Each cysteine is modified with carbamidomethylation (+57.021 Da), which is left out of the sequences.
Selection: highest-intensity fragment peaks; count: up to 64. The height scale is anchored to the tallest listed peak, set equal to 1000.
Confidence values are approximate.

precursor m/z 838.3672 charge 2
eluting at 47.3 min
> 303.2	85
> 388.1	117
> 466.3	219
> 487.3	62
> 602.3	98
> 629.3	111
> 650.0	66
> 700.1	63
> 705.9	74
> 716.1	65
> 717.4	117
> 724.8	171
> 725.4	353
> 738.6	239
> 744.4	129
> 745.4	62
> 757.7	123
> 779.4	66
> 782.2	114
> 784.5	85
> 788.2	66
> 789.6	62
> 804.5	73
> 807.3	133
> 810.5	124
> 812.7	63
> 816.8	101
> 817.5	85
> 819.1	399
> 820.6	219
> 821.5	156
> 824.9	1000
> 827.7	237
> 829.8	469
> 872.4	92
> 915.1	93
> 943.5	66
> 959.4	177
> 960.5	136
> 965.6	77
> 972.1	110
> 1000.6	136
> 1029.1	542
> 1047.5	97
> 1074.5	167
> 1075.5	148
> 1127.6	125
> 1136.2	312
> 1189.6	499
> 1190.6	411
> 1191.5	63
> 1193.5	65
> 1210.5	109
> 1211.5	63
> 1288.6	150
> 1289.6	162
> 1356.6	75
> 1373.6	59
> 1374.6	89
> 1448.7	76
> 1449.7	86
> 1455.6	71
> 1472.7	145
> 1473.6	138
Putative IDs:
  LNCVDDSQDYYVGK | 0.99
Calculated monoisotopic mass: 1674.7196 Da | Intensity explained: 44% | Cleavages seen: 12 of 13 | Protein: Prostate stem cell antigen (PSCA, O43653) | Neutral mass: 1674.720 Da | Termini: one end was not made by the enzyme | Order taken from the database: G13-K14
Marked peaks:
1189.6  y10
829.8  p-H2O++
1190.6  y10 M+1
466.3  y4
959.4  y8
724.8  y12++
1074.5  y9
1288.6  y11
1472.7  b12
1473.6  b12 M+1
960.5  y8 M+1
744.4  y6
388.1  b3
717.4  b6
782.2  y13++
629.3  y5
1210.5  b10
602.3  b5
1047.5  b9
872.4  y7
1449.7  y12 M+1
303.2  y3
1448.7  y12
1356.6  b11-NH3
804.5  b7
1455.6  b12-NH3
1193.5  b10-NH3
716.1  y12-H2O++
1211.5  b10 M+1
487.3  b4
745.4  y6 M+1
1373.6  b11

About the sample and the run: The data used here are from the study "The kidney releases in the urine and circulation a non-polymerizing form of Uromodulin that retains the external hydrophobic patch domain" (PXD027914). Sample origin: Homo sapiens. Conditions of this sample: method: Orbitrap Fusion Lumos, trypsin digest, CID. Digestion: trypsin. These are CID spectra. Fragment m/z values are accurate only to about 0.5.